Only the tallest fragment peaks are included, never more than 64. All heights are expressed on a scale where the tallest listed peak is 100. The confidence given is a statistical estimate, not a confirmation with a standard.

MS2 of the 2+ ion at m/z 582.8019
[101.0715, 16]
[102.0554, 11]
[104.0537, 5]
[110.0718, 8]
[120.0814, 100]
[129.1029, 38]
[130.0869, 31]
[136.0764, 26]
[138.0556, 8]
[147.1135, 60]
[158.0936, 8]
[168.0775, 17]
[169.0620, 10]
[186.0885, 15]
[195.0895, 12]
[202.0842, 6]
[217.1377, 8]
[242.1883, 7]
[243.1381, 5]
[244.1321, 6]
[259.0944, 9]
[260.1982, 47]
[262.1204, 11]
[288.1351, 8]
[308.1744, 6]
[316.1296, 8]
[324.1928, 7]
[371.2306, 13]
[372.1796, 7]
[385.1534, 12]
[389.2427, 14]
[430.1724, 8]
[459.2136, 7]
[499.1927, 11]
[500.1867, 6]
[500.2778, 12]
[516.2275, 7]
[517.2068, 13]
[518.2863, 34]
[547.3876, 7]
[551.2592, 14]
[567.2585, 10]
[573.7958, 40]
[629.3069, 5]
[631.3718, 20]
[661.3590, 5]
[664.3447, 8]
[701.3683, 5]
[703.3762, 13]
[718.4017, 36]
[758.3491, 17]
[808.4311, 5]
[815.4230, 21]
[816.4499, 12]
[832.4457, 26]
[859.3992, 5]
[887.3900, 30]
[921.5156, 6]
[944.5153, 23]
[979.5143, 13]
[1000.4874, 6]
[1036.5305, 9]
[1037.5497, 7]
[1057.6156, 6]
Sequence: QGFNSIEELK
Reliability: confident, 99%
Modifications: none; Theoretical neutral mass: 1163.5823 Da; Mass error: +6.0 ppm; Intensity explained: 74%; Bond coverage: 9 of 9; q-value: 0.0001; Taxon: Saccharomyces cerevisiae; Observed mass: 1163.589 Da
Identified fragments:
y1: 147.11
y2: 260.20
y3: 389.24
y4: 518.29
y5: 631.37
y6: 718.40
y7: 832.45
y8: 979.51
y9: 1036.53
b2: 186.09
y1-18: 129.10
y1-17: 130.09
y2-18: 242.19
y3-18: 371.23
y4-18: 500.28
y6-17: 701.37
y7-17: 815.42
b2-18: 168.08
b2-17: 169.06
b3-17: 316.13
b4-17: 430.17
b5-18: 516.23
b5-17: 517.21
b6-18: 629.31
b7-18: 758.35
b8-18: 887.39
b9-18: 1000.49
a1: 101.07
a2: 158.09
parent-18^2: 573.80
internal NS: 202.08
internal EE: 259.09
internal FN: 262.12
internal IEE: 372.18
internal SIEE: 459.21
immonium E: 102.06
immonium F: 120.08

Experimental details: Sample source (organism): Saccharomyces cerevisiae. The study screens AMPylated (and phosphorylated) proteins in yeast mitochondria from wild-type cells and cells lacking the SelO-family AMPylase Fmp40. Percoll-purified mitochondria from both strains were analysed label-free, alongside Trx3-myc pull-downs from both backgrounds. A role for Atp16 serine 29 modification in ATP synthase coupling was then tested with point mutants. Experimental condition: material: mitochondria; genotype: fmp40 deletion; method: Orbitrap Exploris 480, DDA positive mode. The proteins had been digested by trypsin. Fragmentation | HCD.